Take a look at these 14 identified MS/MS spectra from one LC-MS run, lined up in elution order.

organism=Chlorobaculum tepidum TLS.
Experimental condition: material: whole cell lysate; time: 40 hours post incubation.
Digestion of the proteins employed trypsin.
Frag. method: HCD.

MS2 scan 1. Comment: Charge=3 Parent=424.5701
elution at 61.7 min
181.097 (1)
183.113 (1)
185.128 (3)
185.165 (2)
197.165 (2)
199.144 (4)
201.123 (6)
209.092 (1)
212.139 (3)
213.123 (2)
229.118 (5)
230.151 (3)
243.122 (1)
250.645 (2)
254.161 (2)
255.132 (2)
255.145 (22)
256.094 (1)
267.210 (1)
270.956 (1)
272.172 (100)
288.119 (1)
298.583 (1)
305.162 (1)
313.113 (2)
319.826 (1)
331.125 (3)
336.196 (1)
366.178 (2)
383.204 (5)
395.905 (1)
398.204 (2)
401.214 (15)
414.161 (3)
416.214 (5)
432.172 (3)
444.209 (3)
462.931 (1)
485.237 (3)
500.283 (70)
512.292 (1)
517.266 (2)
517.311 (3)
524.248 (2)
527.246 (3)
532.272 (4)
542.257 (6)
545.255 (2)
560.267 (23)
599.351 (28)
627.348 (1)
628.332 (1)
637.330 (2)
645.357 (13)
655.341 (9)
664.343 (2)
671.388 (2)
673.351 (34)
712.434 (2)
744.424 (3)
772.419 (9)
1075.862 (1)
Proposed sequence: KTGESGLVVEPR
Assignment confidence: confident
Protein: CBS domain protein (CT2044, Q8KAV7); Measured neutral mass: 1270.688 Da
Identified fragments:
m/z 272.172: y2
m/z 401.214: y3
m/z 500.283: y4
m/z 250.645: y4++
m/z 599.351: y5
m/z 712.434: y6
m/z 230.151: b2
m/z 416.214: b4
m/z 560.267: b6
m/z 673.351: b7
m/z 772.419: b8
m/z 254.161: y2-H2O
m/z 255.145: y2-NH3
m/z 383.204: y3-H2O
m/z 212.139: b2-H2O
m/z 213.123: b2-NH3
m/z 398.204: b4-H2O
m/z 485.237: b5-H2O
m/z 243.122: b5-H2O++
m/z 542.257: b6-H2O
m/z 655.341: b7-H2O
m/z 532.272: a6
m/z 645.357: a7
m/z 744.424: a8
m/z 199.144: internal-VV
m/z 201.123: internal-VE-CO
m/z 229.118: internal-VE
m/z 288.119: internal-TGE
m/z 331.125: internal-GESG

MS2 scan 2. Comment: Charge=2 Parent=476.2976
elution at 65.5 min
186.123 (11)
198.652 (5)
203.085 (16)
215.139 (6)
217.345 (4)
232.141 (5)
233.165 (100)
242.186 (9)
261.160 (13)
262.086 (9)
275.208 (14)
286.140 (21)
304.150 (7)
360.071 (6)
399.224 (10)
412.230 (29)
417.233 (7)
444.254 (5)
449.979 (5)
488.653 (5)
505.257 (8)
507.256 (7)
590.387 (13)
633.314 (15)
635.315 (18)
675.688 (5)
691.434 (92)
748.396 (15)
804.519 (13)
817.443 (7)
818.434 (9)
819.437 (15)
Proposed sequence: FITTTLKK
Assignment confidence: confident
Protein: Response regulator (CT2061, H2VFJ0); Measured neutral mass: 950.581 Da
Identified fragments:
m/z 275.208: y2
m/z 590.387: y5
m/z 691.434: y6
m/z 804.519: y7
m/z 261.160: b2
m/z 233.165: a2
m/z 215.139: internal-IT
m/z 242.186: internal-LK
m/z 286.140: internal-TTT-H2O
m/z 304.150: internal-TTT
m/z 417.233: internal-ITTT

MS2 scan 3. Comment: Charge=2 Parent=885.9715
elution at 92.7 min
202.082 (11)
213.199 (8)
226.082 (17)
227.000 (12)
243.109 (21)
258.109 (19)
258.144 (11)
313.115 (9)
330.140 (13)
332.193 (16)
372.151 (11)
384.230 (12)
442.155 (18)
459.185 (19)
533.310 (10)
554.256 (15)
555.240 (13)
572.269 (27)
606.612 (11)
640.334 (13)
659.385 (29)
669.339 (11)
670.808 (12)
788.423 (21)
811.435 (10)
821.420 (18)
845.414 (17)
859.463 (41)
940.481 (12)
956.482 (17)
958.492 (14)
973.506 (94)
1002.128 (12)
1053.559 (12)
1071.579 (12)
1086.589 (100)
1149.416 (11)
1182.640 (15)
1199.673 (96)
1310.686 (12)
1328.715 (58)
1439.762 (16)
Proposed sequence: ISNQELLNAENRIEK
Assignment confidence: confident
Protein: Outer membrane protein assembly factor BamA (CT0266, Q8KFQ6); Measured neutral mass: 1769.928 Da
Identified fragments:
m/z 659.385: y5
m/z 788.423: y6
m/z 859.463: y7
m/z 973.506: y8
m/z 1086.589: y9
m/z 1199.673: y10
m/z 1328.715: y11
m/z 572.269: b5
m/z 258.144: y2-H2O
m/z 956.482: y8-NH3
m/z 1182.640: y10-NH3
m/z 554.256: b5-H2O
m/z 555.240: b5-NH3
m/z 202.082: internal-SN
m/z 243.109: internal-NQ
m/z 258.109: internal-QE
m/z 330.140: internal-SNQ
m/z 372.151: internal-NQE
m/z 459.185: internal-SNQE

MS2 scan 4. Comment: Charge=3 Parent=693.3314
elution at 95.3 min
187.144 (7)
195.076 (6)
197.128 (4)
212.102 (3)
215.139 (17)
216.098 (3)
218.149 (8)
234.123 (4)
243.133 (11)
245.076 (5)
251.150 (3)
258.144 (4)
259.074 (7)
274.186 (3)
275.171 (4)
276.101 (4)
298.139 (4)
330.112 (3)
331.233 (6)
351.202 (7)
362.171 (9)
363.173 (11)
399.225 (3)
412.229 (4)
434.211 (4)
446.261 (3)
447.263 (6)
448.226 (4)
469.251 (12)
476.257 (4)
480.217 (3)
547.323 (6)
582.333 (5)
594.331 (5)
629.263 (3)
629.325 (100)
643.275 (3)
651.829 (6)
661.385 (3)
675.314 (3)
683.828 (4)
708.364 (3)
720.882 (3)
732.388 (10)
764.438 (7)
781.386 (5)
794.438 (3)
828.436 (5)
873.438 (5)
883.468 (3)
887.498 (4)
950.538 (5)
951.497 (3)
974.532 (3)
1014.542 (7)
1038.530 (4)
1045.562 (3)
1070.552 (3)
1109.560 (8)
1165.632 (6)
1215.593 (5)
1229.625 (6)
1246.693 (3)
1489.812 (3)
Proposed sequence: LEDESAGFSQSVM[Oxidation]VIGHQK
Assignment confidence: probable
Protein: Acetyl-coenzyme A carboxylase carboxyl transferase subunit alpha (accA, Q8KG09); Measured neutral mass: 2076.972 Da
Identified fragments:
m/z 275.171: y2
m/z 412.229: y3
m/z 469.251: y4
m/z 582.333: y5
m/z 828.436: y7
m/z 1014.542: y9
m/z 1229.625: y11
m/z 243.133: b2
m/z 258.144: y2-NH3
m/z 764.438: y7-CH4SO
m/z 950.538: y9-CH4SO
m/z 1165.632: y11-CH4SO
m/z 708.364: y13-H2O++
m/z 215.139: a2
Further peaks fit a co-eluting peptide: QM[Oxidation]ASGLSM[Oxidation]PVGFK, charge 2, m/z 692.83; its peaks: b2 276.101, y3 351.202, y5 547.323, y7 781.386, y9 951.497, y10 1038.530, y11 1109.560

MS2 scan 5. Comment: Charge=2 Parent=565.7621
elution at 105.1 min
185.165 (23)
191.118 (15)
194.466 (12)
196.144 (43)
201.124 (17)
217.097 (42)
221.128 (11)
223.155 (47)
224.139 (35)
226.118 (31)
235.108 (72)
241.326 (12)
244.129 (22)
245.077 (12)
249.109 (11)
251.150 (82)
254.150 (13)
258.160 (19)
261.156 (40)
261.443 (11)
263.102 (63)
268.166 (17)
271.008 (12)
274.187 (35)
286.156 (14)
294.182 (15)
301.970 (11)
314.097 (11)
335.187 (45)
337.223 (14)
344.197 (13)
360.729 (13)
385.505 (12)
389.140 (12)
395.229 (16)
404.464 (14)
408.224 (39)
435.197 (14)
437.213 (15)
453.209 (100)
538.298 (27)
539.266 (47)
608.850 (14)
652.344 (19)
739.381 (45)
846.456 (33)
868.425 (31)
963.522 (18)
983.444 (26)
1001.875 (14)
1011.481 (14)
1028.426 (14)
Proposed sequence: FDESLMFNK
Assignment confidence: confident
Protein: Peptide ABC transporter, periplasmic peptide-binding protein, putative (CT1420, Q8KCJ8); Measured neutral mass: 1129.510 Da
Identified fragments:
m/z 261.156: y2
m/z 408.224: y3
m/z 539.266: y4
m/z 652.344: y5
m/z 739.381: y6
m/z 868.425: y7
m/z 983.444: y8
m/z 263.102: b2
m/z 244.129: y2-NH3
m/z 235.108: a2

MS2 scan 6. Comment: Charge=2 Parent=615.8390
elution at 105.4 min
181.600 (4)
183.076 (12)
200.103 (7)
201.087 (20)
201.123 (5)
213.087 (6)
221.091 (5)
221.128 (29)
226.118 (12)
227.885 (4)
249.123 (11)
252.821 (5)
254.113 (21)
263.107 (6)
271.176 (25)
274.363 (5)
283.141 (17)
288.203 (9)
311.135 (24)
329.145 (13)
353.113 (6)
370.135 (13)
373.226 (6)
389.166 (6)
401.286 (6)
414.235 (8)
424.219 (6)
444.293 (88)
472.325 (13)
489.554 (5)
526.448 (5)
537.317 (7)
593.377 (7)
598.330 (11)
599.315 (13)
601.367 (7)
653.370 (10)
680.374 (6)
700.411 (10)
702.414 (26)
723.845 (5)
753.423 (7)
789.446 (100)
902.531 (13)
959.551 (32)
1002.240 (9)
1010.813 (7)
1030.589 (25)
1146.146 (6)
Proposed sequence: EAAGLSTEALLR
Assignment confidence: confident
Protein: Quinolinate synthase (nadA, Q8KEW2); Measured neutral mass: 1229.663 Da
Identified fragments:
m/z 288.203: y2
m/z 401.286: y3
m/z 472.325: y4
m/z 601.367: y5
m/z 702.414: y6
m/z 789.446: y7
m/z 902.531: y8
m/z 959.551: y9
m/z 1030.589: y10
m/z 201.087: b2
m/z 329.145: b4
m/z 271.176: y2-NH3
m/z 183.076: b2-H2O
m/z 254.113: b3-H2O
m/z 311.135: b4-H2O
m/z 424.219: b5-H2O
m/z 200.103: internal-AAG
m/z 201.123: internal-LS
m/z 389.166: internal-STEA

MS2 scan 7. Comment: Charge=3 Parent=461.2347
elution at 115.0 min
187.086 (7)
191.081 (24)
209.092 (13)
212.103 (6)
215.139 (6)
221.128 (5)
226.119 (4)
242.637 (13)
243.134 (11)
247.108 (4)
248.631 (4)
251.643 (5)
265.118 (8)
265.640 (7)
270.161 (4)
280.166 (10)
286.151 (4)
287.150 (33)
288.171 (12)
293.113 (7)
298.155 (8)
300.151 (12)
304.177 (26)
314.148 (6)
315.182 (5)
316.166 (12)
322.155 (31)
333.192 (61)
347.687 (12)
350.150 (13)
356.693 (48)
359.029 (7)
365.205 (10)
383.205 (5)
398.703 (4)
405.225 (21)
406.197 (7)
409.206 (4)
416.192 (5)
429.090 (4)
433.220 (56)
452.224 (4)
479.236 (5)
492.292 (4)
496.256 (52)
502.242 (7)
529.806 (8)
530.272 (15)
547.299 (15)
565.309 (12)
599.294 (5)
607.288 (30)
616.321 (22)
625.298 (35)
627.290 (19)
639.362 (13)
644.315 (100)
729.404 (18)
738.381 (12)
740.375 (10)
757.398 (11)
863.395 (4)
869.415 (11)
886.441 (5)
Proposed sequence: FREPNLEYWK
Assignment confidence: confident
Protein: CTP synthase (pyrG, P59040); Measured neutral mass: 1380.682 Da
Identified fragments:
m/z 333.192: y2
m/z 496.256: y3
m/z 248.631: y3++
m/z 625.298: y4
m/z 738.381: y5
m/z 304.177: b2
m/z 433.220: b3
m/z 530.272: b4
m/z 265.640: b4++
m/z 644.315: b5
m/z 757.398: b6
m/z 886.441: b7
m/z 315.182: y2-H2O
m/z 316.166: y2-NH3
m/z 607.288: y4-H2O
m/z 287.150: b2-NH3
m/z 416.192: b3-NH3
m/z 627.290: b5-NH3
m/z 314.148: b5-NH3++
m/z 740.375: b6-NH3
m/z 869.415: b7-NH3
m/z 405.225: a3
m/z 616.321: a5
m/z 729.404: a6
m/z 212.103: internal-PN
m/z 215.139: internal-LE-CO
m/z 243.134: internal-LE
m/z 265.118: internal-EY-CO
m/z 286.151: internal-RE
m/z 293.113: internal-EY
m/z 322.155: internal-YW-CO
m/z 350.150: internal-YW
m/z 383.205: internal-REP
m/z 406.197: internal-LEY

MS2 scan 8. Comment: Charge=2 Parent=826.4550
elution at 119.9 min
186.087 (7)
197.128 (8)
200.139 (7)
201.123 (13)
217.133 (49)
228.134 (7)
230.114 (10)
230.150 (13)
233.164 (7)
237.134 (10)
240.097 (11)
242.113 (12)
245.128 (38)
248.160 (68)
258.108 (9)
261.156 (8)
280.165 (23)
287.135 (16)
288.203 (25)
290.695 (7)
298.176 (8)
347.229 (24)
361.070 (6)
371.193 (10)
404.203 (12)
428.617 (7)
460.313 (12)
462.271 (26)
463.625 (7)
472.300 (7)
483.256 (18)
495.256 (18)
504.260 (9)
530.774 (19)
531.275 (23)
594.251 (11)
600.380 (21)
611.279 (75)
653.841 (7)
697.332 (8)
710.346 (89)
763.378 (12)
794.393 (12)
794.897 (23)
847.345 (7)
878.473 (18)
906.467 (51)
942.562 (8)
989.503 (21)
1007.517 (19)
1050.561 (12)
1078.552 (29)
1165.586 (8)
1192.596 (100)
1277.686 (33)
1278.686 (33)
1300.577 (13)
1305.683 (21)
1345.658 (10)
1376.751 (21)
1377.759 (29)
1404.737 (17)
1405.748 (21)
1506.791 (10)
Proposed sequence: [Gln->pyro-Glu]-QDRLDVPVTANIVTK
Assignment confidence: confident
Protein: Ferric siderophore receptor, putative, TonB receptor family (CT1953, Q8KB41); Measured neutral mass: 1650.895 Da
Identified fragments:
m/z 248.160: y2
m/z 347.229: y3
m/z 460.313: y4
m/z 942.562: y9
m/z 611.279: b5
m/z 710.346: b6
m/z 404.203: b7++
m/z 906.467: b8
m/z 1007.517: b9
m/z 504.260: b9++
m/z 1078.552: b10
m/z 1192.596: b11
m/z 1305.683: b12
m/z 1404.737: b13
m/z 230.150: y2-H2O
m/z 594.251: b5-NH3
m/z 989.503: b9-H2O
m/z 495.256: b9-H2O++
m/z 530.774: b10-H2O++
m/z 878.473: a8
m/z 1050.561: a10
m/z 1277.686: a12
m/z 1376.751: a13
m/z 186.087: internal-AN
m/z 197.128: internal-VP
m/z 200.139: internal-NI-CO
m/z 201.123: internal-VT
m/z 228.134: internal-NI
m/z 280.165: internal-PVT-H2O
m/z 287.135: internal-TAN
m/z 298.176: internal-PVT
m/z 483.256: internal-PVTAN
m/z 531.275: b10-H2O++ 13C
m/z 1278.686: a12 13C
m/z 1377.759: a13 13C
m/z 1405.748: b13 13C

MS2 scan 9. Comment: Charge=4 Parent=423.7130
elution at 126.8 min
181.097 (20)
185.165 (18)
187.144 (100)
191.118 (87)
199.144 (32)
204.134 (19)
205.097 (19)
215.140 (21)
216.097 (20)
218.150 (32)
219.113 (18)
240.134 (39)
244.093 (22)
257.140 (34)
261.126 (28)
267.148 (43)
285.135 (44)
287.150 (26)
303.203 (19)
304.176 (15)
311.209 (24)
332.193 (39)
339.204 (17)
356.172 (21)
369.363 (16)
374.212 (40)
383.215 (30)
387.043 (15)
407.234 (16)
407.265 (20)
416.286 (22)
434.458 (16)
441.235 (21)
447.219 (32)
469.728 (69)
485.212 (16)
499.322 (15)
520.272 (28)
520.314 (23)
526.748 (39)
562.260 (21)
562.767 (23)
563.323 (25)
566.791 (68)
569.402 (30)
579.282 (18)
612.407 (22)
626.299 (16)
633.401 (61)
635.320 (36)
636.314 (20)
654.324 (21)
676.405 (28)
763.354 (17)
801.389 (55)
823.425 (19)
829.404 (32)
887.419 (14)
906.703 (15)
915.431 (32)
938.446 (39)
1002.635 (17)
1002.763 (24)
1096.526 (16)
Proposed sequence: GFAFHFRPGLDDNAK
Assignment confidence: probable
Protein: Protoporphyrinogen oxidase, putative (CT1898, Q8KB91); Measured neutral mass: 1690.823 Da
Identified fragments:
m/z 218.150: y2
m/z 332.193: y3
m/z 447.219: y4
m/z 829.404: y8
m/z 566.791: y10++
m/z 635.320: y11++
m/z 205.097: b2

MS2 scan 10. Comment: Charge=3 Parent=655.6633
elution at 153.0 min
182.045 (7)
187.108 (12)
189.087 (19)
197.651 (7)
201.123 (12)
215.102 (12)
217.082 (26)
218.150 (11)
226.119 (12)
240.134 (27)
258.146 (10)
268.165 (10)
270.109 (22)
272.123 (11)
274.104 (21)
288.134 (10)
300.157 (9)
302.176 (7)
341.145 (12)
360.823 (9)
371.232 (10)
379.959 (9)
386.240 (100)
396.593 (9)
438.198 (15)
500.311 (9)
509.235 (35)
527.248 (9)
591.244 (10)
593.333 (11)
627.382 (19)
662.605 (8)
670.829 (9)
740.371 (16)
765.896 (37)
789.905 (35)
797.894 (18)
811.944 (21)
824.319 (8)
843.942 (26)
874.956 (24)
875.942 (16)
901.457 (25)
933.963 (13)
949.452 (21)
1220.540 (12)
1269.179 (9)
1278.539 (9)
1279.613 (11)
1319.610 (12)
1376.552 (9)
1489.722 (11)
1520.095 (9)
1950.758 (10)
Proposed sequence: SEGIVSLLEFRDDDEIK
Assignment confidence: probable
Protein: 30S ribosomal protein S1 (rpsA, Q8KFN4); Measured neutral mass: 1963.968 Da
Identified fragments:
m/z 1279.613: y10
m/z 740.371: y12++
m/z 789.905: y13++
m/z 874.956: y15++
m/z 217.082: b2
m/z 274.104: b3
m/z 371.232: y3-H2O
m/z 189.087: a2

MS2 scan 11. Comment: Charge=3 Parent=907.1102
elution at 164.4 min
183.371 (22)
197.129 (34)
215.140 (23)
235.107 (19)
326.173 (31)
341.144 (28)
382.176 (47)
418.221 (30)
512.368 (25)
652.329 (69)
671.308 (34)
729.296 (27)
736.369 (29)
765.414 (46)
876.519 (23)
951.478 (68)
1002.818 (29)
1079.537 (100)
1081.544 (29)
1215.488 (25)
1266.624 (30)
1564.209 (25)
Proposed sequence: LTEYDM[Oxidation]LIIGTSTWGAGELPHGWR
Assignment confidence: probable
Protein: Flavodoxin (fld, Q8KBP7); Measured neutral mass: 2718.309 Da
Identified fragments:
m/z 418.221: y3
m/z 652.329: y5
m/z 765.414: y6
m/z 951.478: y8
m/z 1079.537: y10
m/z 215.140: b2
m/z 1266.624: b11
m/z 197.129: b2-H2O
m/z 326.173: b3-H2O

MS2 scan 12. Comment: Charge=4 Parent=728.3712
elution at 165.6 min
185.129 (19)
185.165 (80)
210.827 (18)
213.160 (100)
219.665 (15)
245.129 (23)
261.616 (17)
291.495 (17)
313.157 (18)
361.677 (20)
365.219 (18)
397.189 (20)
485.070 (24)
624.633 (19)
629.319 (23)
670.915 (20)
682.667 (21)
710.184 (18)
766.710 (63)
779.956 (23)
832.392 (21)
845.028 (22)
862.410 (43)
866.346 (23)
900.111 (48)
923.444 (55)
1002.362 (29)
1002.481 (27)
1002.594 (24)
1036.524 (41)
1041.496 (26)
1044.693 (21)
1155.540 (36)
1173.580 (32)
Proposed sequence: VLIATDPDREGEAIAWHISNEIDFAK
Assignment confidence: probable
Protein: DNA topoisomerase 1 (topA, Q8KGB3); Measured neutral mass: 2909.456 Da
Identified fragments:
m/z 365.219: y3
m/z 923.444: y8
m/z 1036.524: y9
m/z 1173.580: y10
m/z 766.710: y20+++
m/z 862.410: y23+++
m/z 900.111: y24+++
m/z 213.160: b2
m/z 185.165: a2
m/z 185.129: internal-IA

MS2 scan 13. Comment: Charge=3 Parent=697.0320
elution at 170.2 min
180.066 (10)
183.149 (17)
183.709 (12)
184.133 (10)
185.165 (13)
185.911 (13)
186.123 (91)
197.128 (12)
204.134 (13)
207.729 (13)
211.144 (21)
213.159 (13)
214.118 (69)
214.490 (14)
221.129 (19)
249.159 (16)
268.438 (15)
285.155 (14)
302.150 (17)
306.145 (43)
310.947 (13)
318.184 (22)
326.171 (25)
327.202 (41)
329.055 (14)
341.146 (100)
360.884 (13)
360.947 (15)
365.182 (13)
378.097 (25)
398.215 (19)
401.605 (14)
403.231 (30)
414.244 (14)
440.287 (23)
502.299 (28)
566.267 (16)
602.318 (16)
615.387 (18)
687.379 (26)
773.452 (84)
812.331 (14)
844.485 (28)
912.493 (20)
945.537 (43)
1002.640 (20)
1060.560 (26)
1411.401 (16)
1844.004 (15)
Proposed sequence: NVLLVDDM[Oxidation]IDTAGTIVNAAK
Assignment confidence: confident
Protein: Ribose-phosphate pyrophosphokinase (prs, Q8KCQ2); Measured neutral mass: 2088.074 Da
Identified fragments:
m/z 403.231: y4
m/z 502.299: y5
m/z 615.387: y6
m/z 773.452: y8
m/z 844.485: y9
m/z 945.537: y10
m/z 1060.560: y11
m/z 214.118: b2
m/z 327.202: b3
m/z 440.287: b4
m/z 186.123: a2
m/z 185.165: internal-VL-CO
m/z 213.159: internal-VL
m/z 285.155: internal-VNA
m/z 378.097: internal-DDM[Oxidation]

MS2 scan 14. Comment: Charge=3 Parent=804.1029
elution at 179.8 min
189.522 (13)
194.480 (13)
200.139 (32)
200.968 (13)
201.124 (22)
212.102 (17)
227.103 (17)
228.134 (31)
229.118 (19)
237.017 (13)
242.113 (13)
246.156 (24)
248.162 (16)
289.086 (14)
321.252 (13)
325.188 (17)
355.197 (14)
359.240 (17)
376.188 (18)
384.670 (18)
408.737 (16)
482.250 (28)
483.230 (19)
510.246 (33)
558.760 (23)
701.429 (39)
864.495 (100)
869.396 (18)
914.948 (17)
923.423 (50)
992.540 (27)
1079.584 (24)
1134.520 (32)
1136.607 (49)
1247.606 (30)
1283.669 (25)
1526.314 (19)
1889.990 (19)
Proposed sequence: ATSLQSVIVLDFGSQYTQLIAR
Assignment confidence: probable
Protein: GMP synthase [glutamine-hydrolyzing] (guaA, Q8KFZ5); Measured neutral mass: 2409.287 Da
Identified fragments:
m/z 246.156: y2
m/z 359.240: y3
m/z 701.429: y6
m/z 864.495: y7
m/z 992.540: y8
m/z 1079.584: y9
m/z 1136.607: y10
m/z 1283.669: y11
m/z 242.113: b3-H2O
m/z 355.197: b4-H2O
m/z 376.188: internal-LDF